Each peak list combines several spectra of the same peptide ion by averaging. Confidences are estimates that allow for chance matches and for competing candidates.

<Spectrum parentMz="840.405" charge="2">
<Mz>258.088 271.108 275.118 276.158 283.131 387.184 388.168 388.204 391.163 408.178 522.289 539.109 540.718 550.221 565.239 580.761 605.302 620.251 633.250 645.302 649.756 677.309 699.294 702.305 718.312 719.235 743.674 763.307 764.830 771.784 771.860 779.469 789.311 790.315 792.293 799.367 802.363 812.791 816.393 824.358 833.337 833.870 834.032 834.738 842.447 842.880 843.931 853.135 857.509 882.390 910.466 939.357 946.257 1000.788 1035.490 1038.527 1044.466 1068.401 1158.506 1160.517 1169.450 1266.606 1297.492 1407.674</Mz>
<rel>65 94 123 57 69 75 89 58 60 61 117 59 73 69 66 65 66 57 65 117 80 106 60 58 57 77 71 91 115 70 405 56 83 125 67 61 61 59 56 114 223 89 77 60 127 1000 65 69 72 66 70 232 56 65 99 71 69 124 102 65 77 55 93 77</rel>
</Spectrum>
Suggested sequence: HHIEGAPTEADFEVK
Assignment confidence: 90%
Formula: C74H110N20O25 | Calculated monoisotopic mass: 1678.7951 Da | Intensity explained: 16% | Bond coverage: 5 of 14
Fragment matches: 522.289 (y4); 1035.490 (y9); 771.860 (y14++); 275.118 (b2); 388.204 (b3); 645.302 (b6); 1158.506 (b11)

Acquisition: organism=Zea mays. Ions fragmented via CID.